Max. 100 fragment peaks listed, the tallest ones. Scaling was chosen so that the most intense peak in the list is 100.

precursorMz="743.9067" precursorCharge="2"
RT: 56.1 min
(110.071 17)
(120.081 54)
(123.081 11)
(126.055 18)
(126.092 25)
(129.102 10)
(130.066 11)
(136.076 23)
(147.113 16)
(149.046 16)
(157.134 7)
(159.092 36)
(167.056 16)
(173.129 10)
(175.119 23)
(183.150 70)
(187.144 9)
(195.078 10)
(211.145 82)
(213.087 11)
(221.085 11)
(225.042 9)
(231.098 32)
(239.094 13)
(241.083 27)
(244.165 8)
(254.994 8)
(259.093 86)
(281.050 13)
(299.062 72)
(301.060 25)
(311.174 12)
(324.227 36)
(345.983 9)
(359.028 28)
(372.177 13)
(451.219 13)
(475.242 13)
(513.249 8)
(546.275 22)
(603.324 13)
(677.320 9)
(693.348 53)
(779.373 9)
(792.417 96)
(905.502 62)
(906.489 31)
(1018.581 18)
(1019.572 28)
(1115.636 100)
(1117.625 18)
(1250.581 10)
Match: EELPLIVFANWR
Certainty: 0.99
Mods: none
Molecular formula: C71H107N17O18
Cleavages seen: 9 of 11
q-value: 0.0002
Order not shown by the fragments: N10-W11
Assignments: 120.08 [imm(F)]; 159.09 [imm(W)]; 175.12 [y1]; 183.15 [internal-LP-CO]; 211.15 [internal-LP]; 231.10 [a2]; 241.08 [b2-H2O]; 259.09 [b2]; 324.23 [internal-LPL]; 372.18 [b3]; 451.22 [b4-H2O]; 475.24 [y3]; 546.28 [y4]; 693.35 [y5]; 792.42 [y6]; 905.50 [y7]; 1018.58 [y8]; 1115.64 [y9]

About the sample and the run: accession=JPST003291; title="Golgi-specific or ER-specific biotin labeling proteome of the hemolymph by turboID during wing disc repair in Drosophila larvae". The material is from Drosophila melanogaster. The peptides result from digestion with trypsin. The peptide ions were fragmented by HCD; the mass spectrometer was Q Exactive.